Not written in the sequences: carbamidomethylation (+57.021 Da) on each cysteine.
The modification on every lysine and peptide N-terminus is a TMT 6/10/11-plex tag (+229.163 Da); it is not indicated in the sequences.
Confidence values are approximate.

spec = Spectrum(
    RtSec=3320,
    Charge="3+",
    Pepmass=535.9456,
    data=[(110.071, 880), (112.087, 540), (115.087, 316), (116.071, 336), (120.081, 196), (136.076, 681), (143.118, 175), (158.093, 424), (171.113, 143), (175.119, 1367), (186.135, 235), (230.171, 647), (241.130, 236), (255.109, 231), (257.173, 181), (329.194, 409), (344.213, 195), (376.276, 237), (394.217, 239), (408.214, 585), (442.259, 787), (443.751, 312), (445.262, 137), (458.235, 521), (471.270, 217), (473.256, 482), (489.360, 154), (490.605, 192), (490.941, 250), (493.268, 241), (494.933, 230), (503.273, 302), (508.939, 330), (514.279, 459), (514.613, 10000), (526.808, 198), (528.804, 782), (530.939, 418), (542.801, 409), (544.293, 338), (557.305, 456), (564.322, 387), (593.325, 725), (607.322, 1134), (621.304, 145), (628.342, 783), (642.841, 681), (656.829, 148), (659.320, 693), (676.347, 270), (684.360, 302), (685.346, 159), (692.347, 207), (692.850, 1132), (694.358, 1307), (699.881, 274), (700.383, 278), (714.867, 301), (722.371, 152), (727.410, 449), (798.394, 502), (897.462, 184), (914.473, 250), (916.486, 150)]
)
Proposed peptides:
#1 NEADRVAVEAM[Oxidation]R: confident
PTMs: oxidation on M11 | Monoisotopic mass: 1604.8143 Da | Matched intensity: 59% | Source protein: D-fructose 1,6-bisphosphatase class 2/sedoheptulose 1,7-bisphosphatase (Synpcc7942_0505, Q31QY2)
What each peak is: 112.087 -> immonium R-NH3, 158.093 -> y1-NH3, 175.119 -> y1, 230.171 -> intact tag, 329.194 -> y3-CH4SO, 344.213 -> b1, 408.214 -> b5 2+, 445.262 -> a2, 458.235 -> y4-CH4SO, 473.256 -> b2, 493.268 -> b7 2+, 514.613 -> precursor-CH4SO 3+, 542.801 -> b8 2+, 544.293 -> b3, 557.305 -> y5-CH4SO, 607.322 -> b9 2+, 621.304 -> y5, 628.342 -> y6-CH4SO, 642.841 -> b10 2+, 659.320 -> b4, 727.410 -> y7-CH4SO, 798.394 -> b5-NH3, 897.462 -> b6-NH3

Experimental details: Biological source: Synechococcus elongatus PCC 7942 = FACHB-805. The sample: strain: PCC 7942; time: dawn; extract: insoluble pellet fraction. Cleavage enzyme: trypsin. Which instrument and fragmentation? Orbitrap Fusion Lumos and HCD.